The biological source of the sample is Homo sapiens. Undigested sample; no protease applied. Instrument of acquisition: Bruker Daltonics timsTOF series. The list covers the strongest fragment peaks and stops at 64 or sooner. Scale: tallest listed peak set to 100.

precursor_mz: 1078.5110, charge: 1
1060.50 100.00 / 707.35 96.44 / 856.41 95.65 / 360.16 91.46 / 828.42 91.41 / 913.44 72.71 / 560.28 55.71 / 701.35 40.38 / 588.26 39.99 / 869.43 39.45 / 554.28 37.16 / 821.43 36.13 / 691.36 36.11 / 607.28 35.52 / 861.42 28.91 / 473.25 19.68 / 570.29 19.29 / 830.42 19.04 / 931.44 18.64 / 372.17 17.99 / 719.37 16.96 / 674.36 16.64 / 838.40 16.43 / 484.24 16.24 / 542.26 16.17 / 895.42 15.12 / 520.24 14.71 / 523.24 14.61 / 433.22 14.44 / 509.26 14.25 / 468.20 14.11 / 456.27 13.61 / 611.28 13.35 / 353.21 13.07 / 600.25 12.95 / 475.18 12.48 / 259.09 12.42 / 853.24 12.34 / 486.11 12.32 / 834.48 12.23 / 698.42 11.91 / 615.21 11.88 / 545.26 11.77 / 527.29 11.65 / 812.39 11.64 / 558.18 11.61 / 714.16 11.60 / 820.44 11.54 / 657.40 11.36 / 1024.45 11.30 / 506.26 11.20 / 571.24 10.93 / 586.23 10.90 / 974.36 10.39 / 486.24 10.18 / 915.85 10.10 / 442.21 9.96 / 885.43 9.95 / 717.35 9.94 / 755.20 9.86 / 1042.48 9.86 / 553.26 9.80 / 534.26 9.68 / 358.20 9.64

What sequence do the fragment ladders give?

The precursor ion at m/z 1078.5110 carries charge 1+, so its neutral mass is 1077.504 Da.

y ladder as read from the C-terminus, with water plus a proton (19.018) as the base:
y? 360.16: +341.14 = a stretch of undetermined residues
y? 473.25: +113.09 = L/I
y? 560.28: +87.03 = S
y? 707.35: +147.07 = F
y? 820.44: +113.09 = L/I
From the final y ion to the full peptide (MH+): 258.07 = a gap consistent with E + E

b ladder, starting at 1.007 for a proton, read from the N-terminus:
b2 259.09: +258.08 = a gap consistent with E + E
b3 372.17: +113.08 = L/I
b? 719.37: +347.20 = a stretch of undetermined residues
b? 856.41: +137.04 = H
b? 913.44: +57.03 = G
From: last b ion; to: whole peptide (MH+ - H2O); difference: 147.06 = F

Sequence with mass gaps: [258.08]LFSLHGF. Leu and Ile weigh the same, so both are written L.

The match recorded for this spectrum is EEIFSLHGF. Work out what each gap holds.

258.08 Da is EE, whose residues add up to 258.085.
Whole peptide: calculated 1077.513 Da, measured 1077.504.

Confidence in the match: 99%
Fragment matches:
b2	259.09
y3	360.16
b3	372.17
y4	473.25
y5-H2O	542.26
y5	560.28
b5-H2O	588.26
a6	691.36
b6-H2O	701.35
y6	707.35
b6	719.37
y7	820.44
a7	828.42
b7-H2O	838.40
b7	856.41
a8	885.43
b8-H2O	895.42
b8	913.44
y8-H2O	931.44
prec-H2O	1060.50